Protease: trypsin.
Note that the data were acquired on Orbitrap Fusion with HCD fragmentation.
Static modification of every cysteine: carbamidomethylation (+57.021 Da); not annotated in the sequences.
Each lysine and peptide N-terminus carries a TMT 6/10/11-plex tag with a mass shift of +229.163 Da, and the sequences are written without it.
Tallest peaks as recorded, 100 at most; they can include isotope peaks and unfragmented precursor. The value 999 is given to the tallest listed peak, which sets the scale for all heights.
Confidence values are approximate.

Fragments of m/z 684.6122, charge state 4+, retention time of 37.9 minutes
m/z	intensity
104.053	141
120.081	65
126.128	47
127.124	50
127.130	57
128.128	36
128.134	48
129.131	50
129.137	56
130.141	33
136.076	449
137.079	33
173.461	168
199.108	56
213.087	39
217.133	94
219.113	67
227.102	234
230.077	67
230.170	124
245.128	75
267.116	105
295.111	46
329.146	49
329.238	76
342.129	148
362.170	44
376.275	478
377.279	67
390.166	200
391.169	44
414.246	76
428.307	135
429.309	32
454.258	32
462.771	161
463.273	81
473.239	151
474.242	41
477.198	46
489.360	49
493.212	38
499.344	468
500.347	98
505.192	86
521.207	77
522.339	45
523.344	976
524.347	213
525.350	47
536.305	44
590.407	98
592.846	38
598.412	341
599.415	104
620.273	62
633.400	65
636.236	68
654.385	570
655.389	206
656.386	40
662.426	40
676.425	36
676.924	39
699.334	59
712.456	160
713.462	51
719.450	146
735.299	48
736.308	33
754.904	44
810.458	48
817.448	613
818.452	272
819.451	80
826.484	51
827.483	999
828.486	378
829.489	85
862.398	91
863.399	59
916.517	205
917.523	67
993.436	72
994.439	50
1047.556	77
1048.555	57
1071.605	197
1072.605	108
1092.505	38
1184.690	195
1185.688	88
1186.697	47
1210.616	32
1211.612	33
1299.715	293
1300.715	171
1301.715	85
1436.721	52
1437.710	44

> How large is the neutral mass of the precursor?
2734.420 Da [(m/z − 1.00728) × 4].

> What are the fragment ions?
376.275  y1+ +K
523.344  y2+ +F
654.385  y3+ +M
817.448  y4+ +Y
916.517  y5+ +V
1047.556  y6+ +M
1210.616  y7+ +Y
1436.721  y9+ +PE
329.238  b1+ +V
428.307  b2+ +V
499.344  b3+ +A
598.412  b4+ +V
712.456  b5+ +N
827.483  b6+ +D
1071.605  b8+ +PF
1184.690  b9+ +I
1299.715  b10+ +D
810.458  b6-NH3+
199.108  int. PE-CO
213.087  int. DP
217.133  int. PF-CO
227.102  int. PE
230.077  int. ND
245.128  int. PF
267.116  int. YM-CO
295.111  int. YM
329.146  int. VND
342.129  int. DPE
390.166  int. PEY
473.239  int. DPFI
505.192  int. DPEY
521.207  int. PEYM
620.273  int. PEYMV
699.334  int. PFIDPE
104.053  M immonium
120.081  F immonium
136.076  Y immonium
230.170  tag ion
126.128  reporter ion
127.124  reporter ion
127.130  reporter ion
128.128  reporter ion
128.134  reporter ion
129.131  reporter ion
129.137  reporter ion
130.141  reporter ion
137.079  Y immonium iso1
377.279  y1+ iso1
391.169  int. PEY iso1
429.309  b2+ iso1
474.242  int. DPFI iso1
500.347  b3+ iso1
524.347  y2+ iso1
525.350  y2+ iso2
599.415  b4+ iso1
655.389  y3+ iso1
656.386  y3+ iso2
713.462  b5+ iso1
818.452  y4+ iso1
819.451  y4+ iso2
828.486  b6+ iso1
829.489  b6+ iso2
917.523  y5+ iso1
1048.555  y6+ iso1
1072.605  b8+ iso1
1185.688  b9+ iso1
1186.697  b9+ iso2
1211.612  y7+ iso1
1300.715  b10+ iso1
1301.715  b10+ iso2

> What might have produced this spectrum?
VVAVNDPFIDPEYMVYMFK - 0.99

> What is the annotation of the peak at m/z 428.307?
The ion b2+ accounts for m/z 428.307: the first 2 residues (VV), charge 1+.

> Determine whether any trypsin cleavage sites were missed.
No missed sites.

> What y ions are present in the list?
y1, y2, y3, y4, y5, y6, y7 and y9.

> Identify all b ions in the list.
b1, b2, b3, b4, b5, b6, b8, b9 and b10.